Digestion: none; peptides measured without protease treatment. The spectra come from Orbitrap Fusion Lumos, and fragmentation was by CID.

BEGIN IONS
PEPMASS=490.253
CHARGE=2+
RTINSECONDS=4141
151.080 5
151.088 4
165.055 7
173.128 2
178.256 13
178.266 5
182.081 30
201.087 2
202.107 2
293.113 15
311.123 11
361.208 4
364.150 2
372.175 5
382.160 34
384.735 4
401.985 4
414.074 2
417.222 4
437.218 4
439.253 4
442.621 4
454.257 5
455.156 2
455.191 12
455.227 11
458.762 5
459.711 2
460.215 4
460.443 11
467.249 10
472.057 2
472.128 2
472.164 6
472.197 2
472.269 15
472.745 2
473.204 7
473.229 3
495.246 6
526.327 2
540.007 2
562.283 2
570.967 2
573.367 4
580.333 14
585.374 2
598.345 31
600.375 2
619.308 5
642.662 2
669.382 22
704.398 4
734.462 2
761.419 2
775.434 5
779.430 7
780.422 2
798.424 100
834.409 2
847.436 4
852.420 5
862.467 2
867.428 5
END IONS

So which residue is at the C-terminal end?
Y (tyrosine).

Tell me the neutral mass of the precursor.
978.491 Da, found by subtracting 1.00728 from the m/z and multiplying the difference by 2.

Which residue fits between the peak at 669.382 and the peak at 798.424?
Observed 129.042, residue mass 129.043, matched to glutamate (E).

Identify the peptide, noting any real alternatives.
EEIIIAEY
ID confidence: firm, 99%

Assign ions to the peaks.
182.08 y1, 311.12 y2, 382.16 y3, 495.25 y4, 372.18 b3, 598.35 b5, 669.38 b6, 798.42 b7, 293.11 y2-H2O, 364.15 y3-H2O, 467.25 b4-H2O, 580.33 b5-H2O, 201.09 internal AE

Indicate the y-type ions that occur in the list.
y1, y2, y3 and y4.

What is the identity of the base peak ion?
The identity of the m/z 798.424 peak is b7: the first 7 residues (EEIIIAE), charge 1+.

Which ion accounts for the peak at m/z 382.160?
The ion y3 gives the peak at m/z 382.160; it corresponds to the last 3 residues (AEY), charge 1+.